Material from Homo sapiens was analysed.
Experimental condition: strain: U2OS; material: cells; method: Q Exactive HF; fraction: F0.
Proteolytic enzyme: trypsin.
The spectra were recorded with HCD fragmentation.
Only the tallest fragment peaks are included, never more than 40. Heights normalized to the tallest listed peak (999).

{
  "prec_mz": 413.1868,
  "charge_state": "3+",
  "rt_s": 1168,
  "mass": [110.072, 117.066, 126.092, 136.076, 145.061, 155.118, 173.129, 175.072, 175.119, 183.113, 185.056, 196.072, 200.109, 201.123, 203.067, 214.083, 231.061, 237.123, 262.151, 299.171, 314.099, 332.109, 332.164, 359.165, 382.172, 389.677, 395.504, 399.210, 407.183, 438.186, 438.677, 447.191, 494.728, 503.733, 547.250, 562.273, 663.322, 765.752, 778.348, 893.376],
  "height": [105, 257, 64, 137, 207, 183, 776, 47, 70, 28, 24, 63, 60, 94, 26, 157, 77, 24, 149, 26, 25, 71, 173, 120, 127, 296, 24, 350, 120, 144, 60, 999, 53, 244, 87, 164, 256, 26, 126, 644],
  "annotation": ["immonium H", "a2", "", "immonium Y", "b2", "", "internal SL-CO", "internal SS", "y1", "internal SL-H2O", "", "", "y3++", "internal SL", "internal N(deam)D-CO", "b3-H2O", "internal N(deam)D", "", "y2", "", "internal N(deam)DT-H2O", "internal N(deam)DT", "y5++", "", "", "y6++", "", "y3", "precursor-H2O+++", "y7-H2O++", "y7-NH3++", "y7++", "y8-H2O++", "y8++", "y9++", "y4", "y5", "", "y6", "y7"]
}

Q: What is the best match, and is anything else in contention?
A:
  GSSLN(deam)DTYHSR (confidence 99%)

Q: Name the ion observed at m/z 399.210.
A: Peak m/z 399.210 -> y3: the last 3 residues (HSR), charge 1+.